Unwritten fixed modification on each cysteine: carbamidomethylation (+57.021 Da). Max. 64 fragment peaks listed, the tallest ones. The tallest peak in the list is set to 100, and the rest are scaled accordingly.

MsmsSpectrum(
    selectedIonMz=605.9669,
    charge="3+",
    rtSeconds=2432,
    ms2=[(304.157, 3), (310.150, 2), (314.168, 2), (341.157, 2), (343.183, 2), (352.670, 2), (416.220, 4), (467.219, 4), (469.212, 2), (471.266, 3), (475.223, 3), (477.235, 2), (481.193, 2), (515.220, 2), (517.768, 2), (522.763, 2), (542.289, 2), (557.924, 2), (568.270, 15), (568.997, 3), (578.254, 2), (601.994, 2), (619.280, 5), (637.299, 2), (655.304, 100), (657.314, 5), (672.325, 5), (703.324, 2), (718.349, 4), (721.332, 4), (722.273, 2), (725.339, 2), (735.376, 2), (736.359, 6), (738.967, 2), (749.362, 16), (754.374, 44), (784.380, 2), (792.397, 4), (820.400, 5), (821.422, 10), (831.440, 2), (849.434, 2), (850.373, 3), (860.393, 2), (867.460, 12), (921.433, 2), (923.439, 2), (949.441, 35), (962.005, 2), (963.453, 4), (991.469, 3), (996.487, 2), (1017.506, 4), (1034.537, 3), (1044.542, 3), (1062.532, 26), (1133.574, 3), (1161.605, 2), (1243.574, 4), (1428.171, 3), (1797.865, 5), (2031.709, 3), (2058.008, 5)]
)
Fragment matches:
304.157: y2 +ER
467.219: y3 +Y
568.270: y4 +T
655.304: y5 +S
754.374: y6 +V
867.460: y7 +L
996.487: y8 +E
471.266: b4
749.362: b6 +DY
820.400: b7 +A
949.441: b8 +E
475.223: b8^2+
1062.532: b9 +L
1161.605: b10 +V
637.299: y5-H2O
736.359: y6-H2O
849.434: y7-H2O
522.763: b9-H2O^2+
1034.537: a9
314.168: int AEL
477.235: int YAEL
481.193: int STYE
Call: VKGWDYAELVSTYER [confident, 99%]
Formula: C83H122N20O26; Calculated mass: 1814.8839 Da; Error: -2.8 ppm; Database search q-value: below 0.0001; Precursor neutral mass: 1814.879 Da; Residues the ladder does not order: V1-W4, D5-Y6, E14-R15

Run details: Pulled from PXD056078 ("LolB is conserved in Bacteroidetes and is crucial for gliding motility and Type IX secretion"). The biological source of the sample is Flavobacterium johnsoniae. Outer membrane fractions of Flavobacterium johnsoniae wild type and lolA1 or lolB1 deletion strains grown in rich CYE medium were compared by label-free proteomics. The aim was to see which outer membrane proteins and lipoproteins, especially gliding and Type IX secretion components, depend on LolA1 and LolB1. Enzymatic digestion was performed using trypsin. Instrument: timsTOF Pro.